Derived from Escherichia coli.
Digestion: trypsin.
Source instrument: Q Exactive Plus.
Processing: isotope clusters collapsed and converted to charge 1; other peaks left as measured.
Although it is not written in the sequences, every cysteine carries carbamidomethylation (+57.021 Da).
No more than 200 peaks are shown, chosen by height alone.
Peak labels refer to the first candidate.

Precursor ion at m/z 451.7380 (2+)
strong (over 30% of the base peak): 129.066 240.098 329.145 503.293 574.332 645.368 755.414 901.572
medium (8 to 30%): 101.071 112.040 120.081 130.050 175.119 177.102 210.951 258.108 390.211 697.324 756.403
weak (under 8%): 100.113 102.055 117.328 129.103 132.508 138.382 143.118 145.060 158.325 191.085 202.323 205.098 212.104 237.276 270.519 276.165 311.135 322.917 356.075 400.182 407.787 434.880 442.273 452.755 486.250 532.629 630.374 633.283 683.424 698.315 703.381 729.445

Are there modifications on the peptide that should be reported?
Yes; acetylation on the N-terminus.

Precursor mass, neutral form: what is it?
Subtract 1.00728 from the m/z and multiply the result by 2: 901.461 Da.

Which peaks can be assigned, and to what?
{"175.119": "y1 +R", "276.165": "y2 +T", "390.211": "y3 +N", "503.293": "y4 +L", "574.332": "y5 +A", "645.368": "y6 +A", "130.050": "b1 +[Acetyl]-S", "258.108": "b2 +Q", "329.145": "b3 +A", "400.182": "b4 +A", "755.414": "y7-H2O", "756.403": "y7-NH3", "240.098": "b2-H2O", "311.135": "b3-H2O", "102.055": "a1", "101.071": "immonium Q"}

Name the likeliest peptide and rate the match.
* [Acetyl]-SQAALNTR [99%]

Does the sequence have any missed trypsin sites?
No site was missed.

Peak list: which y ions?
y1, y2, y3, y4, y5 and y6.

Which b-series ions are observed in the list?
b1, b2, b3 and b4.

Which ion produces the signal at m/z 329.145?
Identity of m/z 329.145: b3 - the first 3 residues (SQA), charge 1+.